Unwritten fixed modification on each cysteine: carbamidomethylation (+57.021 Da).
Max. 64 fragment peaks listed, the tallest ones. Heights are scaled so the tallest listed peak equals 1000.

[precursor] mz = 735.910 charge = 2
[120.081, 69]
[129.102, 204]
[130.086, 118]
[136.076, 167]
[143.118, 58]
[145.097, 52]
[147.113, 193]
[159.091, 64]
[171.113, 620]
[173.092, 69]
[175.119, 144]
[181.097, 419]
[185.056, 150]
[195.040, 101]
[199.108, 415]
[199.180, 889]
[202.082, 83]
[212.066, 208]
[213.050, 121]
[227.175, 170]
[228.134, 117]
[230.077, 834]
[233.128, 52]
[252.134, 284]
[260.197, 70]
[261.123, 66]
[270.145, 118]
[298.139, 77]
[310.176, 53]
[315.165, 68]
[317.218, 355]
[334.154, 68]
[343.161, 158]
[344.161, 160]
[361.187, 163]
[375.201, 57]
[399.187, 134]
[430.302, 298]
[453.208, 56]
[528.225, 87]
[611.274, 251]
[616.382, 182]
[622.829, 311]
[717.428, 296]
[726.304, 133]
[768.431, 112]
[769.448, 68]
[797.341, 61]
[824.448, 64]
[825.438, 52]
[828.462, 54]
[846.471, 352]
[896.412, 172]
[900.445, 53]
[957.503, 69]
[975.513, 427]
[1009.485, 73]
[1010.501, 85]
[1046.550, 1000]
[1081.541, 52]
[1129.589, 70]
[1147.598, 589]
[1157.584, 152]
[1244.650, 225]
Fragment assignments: {"129.102": "y1-H2O", "130.086": "y1-NH3", "143.118": "internal LG-CO", "145.097": "internal TA-CO", "147.113": "y1", "159.091": "imm(W)", "171.113": "internal LG", "173.092": "internal TA", "181.097": "internal PT-H2O", "199.108": "internal PT", "199.180": "a2", "227.175": "b2", "252.134": "internal PTA-H2O", "260.197": "y2", "270.145": "internal PTA", "317.218": "y3", "399.187": "internal PTAE", "430.302": "y4", "616.382": "y5", "622.829": "y11(2+)", "717.428": "y6", "828.462": "y7-H2O", "846.471": "y7", "957.503": "y8-H2O", "975.513": "y8", "1046.550": "y9", "1129.589": "y10-H2O", "1147.598": "y10", "1244.650": "y11"}
Suggested sequence: ILPTAEETWLGLK (prob. 50%) / IIPTAEETWLGLK (prob. 50%)
Neutral mass: 1469.805 Da

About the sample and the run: Sample from Homo sapiens. Fragmentation | HCD.